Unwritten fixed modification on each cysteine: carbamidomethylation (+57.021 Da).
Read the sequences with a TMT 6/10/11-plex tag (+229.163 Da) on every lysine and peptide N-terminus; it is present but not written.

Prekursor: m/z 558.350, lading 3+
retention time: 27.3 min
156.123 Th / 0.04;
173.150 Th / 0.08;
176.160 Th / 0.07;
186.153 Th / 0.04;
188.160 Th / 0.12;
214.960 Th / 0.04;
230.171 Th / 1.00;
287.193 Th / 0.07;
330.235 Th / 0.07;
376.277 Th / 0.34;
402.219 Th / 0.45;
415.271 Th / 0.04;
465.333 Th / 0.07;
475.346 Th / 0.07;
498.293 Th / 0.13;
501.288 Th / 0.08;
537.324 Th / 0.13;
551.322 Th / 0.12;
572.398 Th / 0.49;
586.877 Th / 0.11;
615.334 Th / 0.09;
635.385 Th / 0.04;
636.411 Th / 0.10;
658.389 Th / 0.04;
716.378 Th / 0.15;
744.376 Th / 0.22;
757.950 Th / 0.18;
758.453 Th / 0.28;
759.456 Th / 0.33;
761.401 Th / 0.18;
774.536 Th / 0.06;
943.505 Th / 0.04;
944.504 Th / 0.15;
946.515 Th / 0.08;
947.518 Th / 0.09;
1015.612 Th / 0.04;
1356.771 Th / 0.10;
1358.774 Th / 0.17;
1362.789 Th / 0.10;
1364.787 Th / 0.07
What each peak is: 376.277 = y1+; 475.346 = y2+; 572.398 = y3+; 465.333 = y4++; 586.877 = y7++; 636.411 = y8++; 287.193 = b1+; 402.219 = b2+; 501.288 = b3+; 615.334 = b5+; 744.376 = b6+; 551.322 = b7++; 716.378 = a6+; 230.171 = tag ion
Peptide call: GDVGGEKPVK, 99%
Chemical formula: C66[13C]12H132N15[15N]3O21 | Monoisotopic mass: 1672.0128 Da | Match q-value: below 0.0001 | Protein match: Synemin (Synm, Q70IV5) | Protein positions: 881-890 | Observed mass: 1672.028 Da

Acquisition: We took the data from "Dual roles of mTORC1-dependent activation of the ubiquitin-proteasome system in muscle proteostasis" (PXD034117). The sample comes from Mus musculus. Conditions of this sample: material: skeletal muscle. The proteins were cleaved with trypsin. Instrument used: Q Exactive HF.